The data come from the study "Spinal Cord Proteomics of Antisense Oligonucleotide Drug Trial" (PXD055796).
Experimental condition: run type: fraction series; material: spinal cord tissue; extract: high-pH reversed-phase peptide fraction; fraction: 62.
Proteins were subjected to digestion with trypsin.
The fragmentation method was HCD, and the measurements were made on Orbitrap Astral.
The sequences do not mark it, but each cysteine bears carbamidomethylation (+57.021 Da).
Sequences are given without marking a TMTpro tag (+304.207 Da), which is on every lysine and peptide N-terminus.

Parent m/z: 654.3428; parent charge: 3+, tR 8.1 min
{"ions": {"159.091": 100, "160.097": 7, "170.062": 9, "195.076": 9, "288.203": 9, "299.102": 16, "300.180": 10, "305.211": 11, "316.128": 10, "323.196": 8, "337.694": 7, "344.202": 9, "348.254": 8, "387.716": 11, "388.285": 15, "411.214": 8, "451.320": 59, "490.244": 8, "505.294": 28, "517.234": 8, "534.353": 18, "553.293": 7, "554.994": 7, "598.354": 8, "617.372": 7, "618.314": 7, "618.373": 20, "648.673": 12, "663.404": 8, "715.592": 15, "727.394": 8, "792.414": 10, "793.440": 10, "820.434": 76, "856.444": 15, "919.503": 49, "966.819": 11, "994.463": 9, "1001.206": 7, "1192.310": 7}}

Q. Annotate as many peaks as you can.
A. y1 +K at 451.320, y2 +M(ox) at 598.354, y3 +E at 727.394, y4 +E at 856.444, b2 +AE at 505.294, b3 +I at 618.373, b5 +SD at 820.434, b6 +V at 919.503, y2-CH4SO at 534.353, a1 at 348.254, prec-NH3+++ at 648.673, int WE at 316.128, imm W at 159.091, tag ion at 305.211

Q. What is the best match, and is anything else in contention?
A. AEISDVWEEM(ox)K [very high]

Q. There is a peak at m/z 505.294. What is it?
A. You are looking at b2 at m/z 505.294, which corresponds to the first 2 residues (AE), charge 1+.

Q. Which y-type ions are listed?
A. y1, y2, y3 and y4.